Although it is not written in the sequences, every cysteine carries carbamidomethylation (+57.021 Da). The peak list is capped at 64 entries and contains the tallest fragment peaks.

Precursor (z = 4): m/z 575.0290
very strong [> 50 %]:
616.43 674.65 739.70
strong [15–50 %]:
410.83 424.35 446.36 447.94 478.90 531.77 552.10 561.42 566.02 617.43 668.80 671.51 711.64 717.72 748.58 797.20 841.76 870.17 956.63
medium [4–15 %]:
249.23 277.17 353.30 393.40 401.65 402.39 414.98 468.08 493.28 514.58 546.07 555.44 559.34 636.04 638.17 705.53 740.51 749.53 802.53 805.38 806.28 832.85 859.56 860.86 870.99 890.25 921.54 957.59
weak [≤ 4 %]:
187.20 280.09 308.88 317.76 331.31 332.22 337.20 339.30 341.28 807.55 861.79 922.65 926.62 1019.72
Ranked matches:
#1 FENKDAN[Deamidated]GQQHAPGWGLDALK | high
Organism: Staphylococcus aureus | Neutral mass: 2296.087 Da | Residues the ladder does not order: F1-E2, N3-K4, G8-H11, L20-K21
Annotated peaks: y(19)³⁺ = 674.65 | y(14)²⁺ = 739.70 | y(6) = 616.43 | b(14)²⁺ = 748.58 | b(12)²⁺ = 671.51 | y(9)²⁺ = 478.90 | y(20)³⁺ or b(20)³⁺ = 717.72 | b(12)³⁺ = 447.94 | b(16)²⁺ = 870.17 | b(15)³⁺ = 561.42 | y(9) = 956.63 | y(15)²⁺ = 797.20 | b(15)²⁺ = 841.76 | b(7)²⁺ = 410.83 | y(4) = 446.36 | b(11)³⁺ = 424.35 | y(15)³⁺ = 531.77 | y(6) iso1 = 617.43 | b(11)²⁺ = 636.04 | b(6) = 705.53 | y(5) = 559.34 | y(16)³⁺ or b(15)-H2O³⁺ = 555.44 | y(9) iso1 = 957.59 | a(2) = 249.23 | b(2) = 277.17 | y(10)²⁺ = 514.58 | y(8) = 859.56 | y(17)²⁺ = 890.25 | b(6)²⁺ = 353.30 | y(7) = 802.53 | y(3) = 331.31 | b(17)²⁺ = 926.62 | b(5)²⁺ = 317.76 | b(19)²⁺ = 1019.72

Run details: The sample is from Staphylococcus aureus subsp. aureus str. Newman. Experimental condition: strain: Newman; material: cells; medium: chemically defined medium without methionine; treatment: methionine addition after methionine deprivation; dose: 10 mM methionine. Proteolysis: trypsin. Fragment masses are of low resolution, good to about 0.5 m/z.